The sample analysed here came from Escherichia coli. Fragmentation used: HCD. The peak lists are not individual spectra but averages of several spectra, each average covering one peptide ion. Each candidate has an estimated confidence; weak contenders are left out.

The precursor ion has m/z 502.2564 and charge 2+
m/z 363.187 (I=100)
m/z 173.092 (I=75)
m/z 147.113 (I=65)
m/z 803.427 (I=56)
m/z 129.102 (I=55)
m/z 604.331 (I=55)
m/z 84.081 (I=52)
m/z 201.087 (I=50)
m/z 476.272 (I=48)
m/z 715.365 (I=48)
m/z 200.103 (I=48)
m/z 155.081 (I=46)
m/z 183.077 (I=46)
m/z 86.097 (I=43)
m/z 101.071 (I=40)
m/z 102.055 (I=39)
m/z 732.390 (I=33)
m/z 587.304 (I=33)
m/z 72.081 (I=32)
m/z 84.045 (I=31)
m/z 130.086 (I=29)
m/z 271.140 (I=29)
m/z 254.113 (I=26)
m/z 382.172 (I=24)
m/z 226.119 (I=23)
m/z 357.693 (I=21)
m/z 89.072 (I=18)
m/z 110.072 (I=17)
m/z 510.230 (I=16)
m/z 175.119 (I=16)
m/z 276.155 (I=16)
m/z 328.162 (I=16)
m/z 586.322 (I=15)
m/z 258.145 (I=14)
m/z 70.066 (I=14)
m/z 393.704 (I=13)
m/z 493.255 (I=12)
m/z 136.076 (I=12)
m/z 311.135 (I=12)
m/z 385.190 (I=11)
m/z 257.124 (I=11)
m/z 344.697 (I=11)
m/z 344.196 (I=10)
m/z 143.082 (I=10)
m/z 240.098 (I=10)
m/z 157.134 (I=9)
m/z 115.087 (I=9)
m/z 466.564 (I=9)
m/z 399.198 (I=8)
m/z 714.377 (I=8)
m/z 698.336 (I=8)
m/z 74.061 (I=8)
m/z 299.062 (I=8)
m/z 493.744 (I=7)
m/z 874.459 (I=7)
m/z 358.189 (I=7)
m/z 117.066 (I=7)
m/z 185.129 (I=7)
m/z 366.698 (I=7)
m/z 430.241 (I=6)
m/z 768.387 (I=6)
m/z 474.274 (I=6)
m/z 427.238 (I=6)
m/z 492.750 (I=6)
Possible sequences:
1. EAAQQISEK, almost certain, 99%
PTMs: none; Explained intensity: 79%; Cleavages seen: 8 of 8; Order not fixed by the main ion series: none
Assignments:
m/z 363.187 (I=100) (y3+)
m/z 173.092 (I=75) (a2+)
m/z 147.113 (I=65) (y1+)
m/z 803.427 (I=56) (y7+)
m/z 129.102 (I=55) (y1-H2O+)
m/z 604.331 (I=55) (y5+)
m/z 84.081 (I=52) (immonium K-NH3)
m/z 201.087 (I=50) (b2+)
m/z 476.272 (I=48) (y4+)
m/z 715.365 (I=48) (y6-NH3+)
m/z 200.103 (I=48) (internal-AQ)
m/z 155.081 (I=46) (n/a)
m/z 183.077 (I=46) (b2-H2O+)
m/z 86.097 (I=43) (immonium L/I)
m/z 101.071 (I=40) (immonium Q)
m/z 102.055 (I=39) (a1+)
m/z 732.390 (I=33) (y6+)
m/z 587.304 (I=33) (y5-NH3+)
m/z 72.081 (I=32) (n/a)
m/z 84.045 (I=31) (immonium E-H2O)
m/z 130.086 (I=29) (y1-NH3+)
m/z 271.140 (I=29) (internal-AAQ)
m/z 254.113 (I=26) (b3-H2O+)
m/z 382.172 (I=24) (b4-H2O+)
m/z 226.119 (I=23) (n/a)
m/z 357.693 (I=21) (y6-H2O++)
m/z 89.072 (I=18) (n/a)
m/z 110.072 (I=17) (n/a)
m/z 510.230 (I=16) (b5-H2O+)
m/z 175.119 (I=16) (n/a)
m/z 276.155 (I=16) (y2+)
m/z 328.162 (I=16) (internal-AQQ)
m/z 586.322 (I=15) (y5-H2O+)
m/z 258.145 (I=14) (y2-H2O+)
m/z 70.066 (I=14) (n/a)
m/z 393.704 (I=13) (y7-NH3++)
m/z 493.255 (I=12) (parent-H2O++)
m/z 136.076 (I=12) (n/a)
m/z 311.135 (I=12) (n/a)
m/z 385.190 (I=11) (n/a)
m/z 257.124 (I=11) (internal-QQ)
m/z 344.697 (I=11) (n/a)
m/z 344.196 (I=10) (n/a)
m/z 143.082 (I=10) (internal-AA)
m/z 240.098 (I=10) (n/a)
m/z 157.134 (I=9) (n/a)
m/z 115.087 (I=9) (internal-AA-CO)
m/z 466.564 (I=9) (n/a)
m/z 399.198 (I=8) (internal-AAQQ)
m/z 714.377 (I=8) (y6-H2O+)
m/z 698.336 (I=8) (n/a)
m/z 74.061 (I=8) (n/a)
m/z 299.062 (I=8) (n/a)
m/z 493.744 (I=7) (parent-NH3++)
m/z 874.459 (I=7) (y8+)
m/z 358.189 (I=7) (y6-NH3++)
m/z 117.066 (I=7) (n/a)
m/z 185.129 (I=7) (n/a)
m/z 366.698 (I=7) (y6++)
m/z 430.241 (I=6) (n/a)
m/z 768.387 (I=6) (n/a)
m/z 474.274 (I=6) (n/a)
m/z 427.238 (I=6) (n/a)
m/z 492.750 (I=6) (n/a)